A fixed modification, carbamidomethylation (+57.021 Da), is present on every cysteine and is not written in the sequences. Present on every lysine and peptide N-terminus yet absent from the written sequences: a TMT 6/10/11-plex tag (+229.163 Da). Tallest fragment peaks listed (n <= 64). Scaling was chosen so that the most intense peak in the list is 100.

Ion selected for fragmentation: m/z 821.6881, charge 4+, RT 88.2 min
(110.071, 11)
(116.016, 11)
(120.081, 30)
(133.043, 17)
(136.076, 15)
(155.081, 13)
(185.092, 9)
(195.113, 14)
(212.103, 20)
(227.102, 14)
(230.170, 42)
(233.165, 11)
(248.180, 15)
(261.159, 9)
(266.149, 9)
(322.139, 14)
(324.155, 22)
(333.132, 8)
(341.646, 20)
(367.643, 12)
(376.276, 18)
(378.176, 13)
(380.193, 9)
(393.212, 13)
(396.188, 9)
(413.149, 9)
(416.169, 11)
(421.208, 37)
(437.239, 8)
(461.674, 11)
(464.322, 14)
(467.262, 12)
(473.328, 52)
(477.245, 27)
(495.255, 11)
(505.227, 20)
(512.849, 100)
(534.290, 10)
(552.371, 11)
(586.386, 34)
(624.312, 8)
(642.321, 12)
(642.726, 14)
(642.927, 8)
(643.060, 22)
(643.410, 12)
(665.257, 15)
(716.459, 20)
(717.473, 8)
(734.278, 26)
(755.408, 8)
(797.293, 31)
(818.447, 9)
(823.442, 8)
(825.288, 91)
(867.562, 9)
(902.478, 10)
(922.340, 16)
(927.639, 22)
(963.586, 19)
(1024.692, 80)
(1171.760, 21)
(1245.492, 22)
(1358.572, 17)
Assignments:
| m/z | ion |
|---|---|
| 376.276 | y1 +K |
| 473.328 | y2 +P |
| 927.639 | y4 +PK |
| 464.322 | y4 2+ |
| 1024.692 | y5 +P |
| 512.849 | y5 2+ |
| 1171.760 | y6 +F |
| 586.386 | y6 2+ |
| 642.927 | y7 2+ +I |
| 716.459 | y8 2+ +F |
| 963.586 | y14 2+ |
| 642.726 | y14 3+ |
| 505.227 | b2 +CD |
| 665.257 | b3 +C |
| 825.288 | b4 +C |
| 922.340 | b5 +P |
| 1245.492 | b8 +PPE |
| 1358.572 | b9 +L |
| 797.293 | a4 |
| 155.081 | internal-PG |
| 185.092 | internal-PS |
| 195.113 | internal-PP |
| 212.103 | internal-PGG |
| 227.102 | internal-PE |
| 233.165 | internal-FI-CO |
| 261.159 | internal-FI |
| 324.155 | internal-PPE |
| 396.188 | internal-PGGPS |
| 421.208 | internal-PPPE |
| 437.239 | internal-PPEL |
| 495.255 | internal-PGGPSV |
| 534.290 | internal-PPPEL |
| 552.371 | internal-PPK |
| 120.081 | imm F |
| 133.043 | imm C(cam) |
| 230.170 | cleaved tag |
| 643.060 | y14 3+ 13C |
Candidates, best first:
#1 CDCCPPPELPGGPSVFIFPPKPK: 99%
Monoisotopic mass: 3282.7212 Da | Mass error: +0.6 ppm | Bonds covered: 13 of 22 | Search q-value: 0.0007 | Measured neutral mass: 3282.723 Da | Cleavage: one end was not made by the enzyme

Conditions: The biological source of the sample is Bos taurus. The sample: material: serum; time: 12-24 h after calving; mixed groups: retained placenta and physiologic puerperium samples plus pooled internal standard. Proteins were cut into peptides with trypsin. Measured on Q Exactive.